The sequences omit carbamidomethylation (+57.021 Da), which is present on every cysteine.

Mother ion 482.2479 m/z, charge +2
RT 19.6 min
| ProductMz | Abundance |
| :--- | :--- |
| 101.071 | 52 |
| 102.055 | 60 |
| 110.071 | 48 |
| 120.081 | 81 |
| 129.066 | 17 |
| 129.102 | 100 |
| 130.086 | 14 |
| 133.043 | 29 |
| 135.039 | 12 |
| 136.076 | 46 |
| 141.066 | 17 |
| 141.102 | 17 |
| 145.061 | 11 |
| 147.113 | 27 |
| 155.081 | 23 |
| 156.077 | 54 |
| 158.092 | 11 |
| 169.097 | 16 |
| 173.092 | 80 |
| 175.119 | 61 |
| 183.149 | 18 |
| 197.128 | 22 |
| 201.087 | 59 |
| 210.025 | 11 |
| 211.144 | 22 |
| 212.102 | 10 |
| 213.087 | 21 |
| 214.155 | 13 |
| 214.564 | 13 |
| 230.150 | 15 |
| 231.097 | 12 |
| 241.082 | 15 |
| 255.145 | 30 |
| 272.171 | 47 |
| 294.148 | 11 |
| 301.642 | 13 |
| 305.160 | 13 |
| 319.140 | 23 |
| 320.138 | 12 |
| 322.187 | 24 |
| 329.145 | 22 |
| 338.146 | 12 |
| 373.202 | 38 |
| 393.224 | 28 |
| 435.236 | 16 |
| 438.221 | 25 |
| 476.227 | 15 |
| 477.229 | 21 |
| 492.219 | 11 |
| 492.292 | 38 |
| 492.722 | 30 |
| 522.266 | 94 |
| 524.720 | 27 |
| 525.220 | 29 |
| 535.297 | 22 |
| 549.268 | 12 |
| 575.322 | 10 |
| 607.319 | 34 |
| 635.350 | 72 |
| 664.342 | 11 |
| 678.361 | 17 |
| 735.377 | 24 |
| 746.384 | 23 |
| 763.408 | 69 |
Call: AEQLSYPR
Assignment confidence: 99%
PTMs: none | Formula: C42H66N12O14 | Calculated monoisotopic mass: 962.4821 Da | Precursor mass error: -0.9 ppm | Share of listed intensity explained: 42% | Protein: Uncharacterized protein LOC108706759 (scppa2.S, A0A1L8HMF1) | Residues whose order the peaks leave open: A1-E2
Ions assigned: y1 (175.119) | y2 (272.171) | y3 (435.236) | y4 (522.266) | y5 (635.350) | y6 (763.408) | b2 (201.087) | b3 (329.145) | y1-NH3 (158.092) | y2-NH3 (255.145) | y6-NH3 (746.384) | y6-H2O++ (373.202) | a2 (173.092) | imm Q (101.071) | imm E (102.055) | imm Y (136.076)

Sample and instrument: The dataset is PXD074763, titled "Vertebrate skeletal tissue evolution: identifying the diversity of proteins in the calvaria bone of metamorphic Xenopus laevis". The sample was taken from Xenopus laevis. Conditions of this sample: material: calvaria bone (frontoparietal); time: stage NF60 (metamorphic tadpole). Enzyme used for proteolysis: trypsin. Run on Q Exactive HF-X, fragmented with HCD.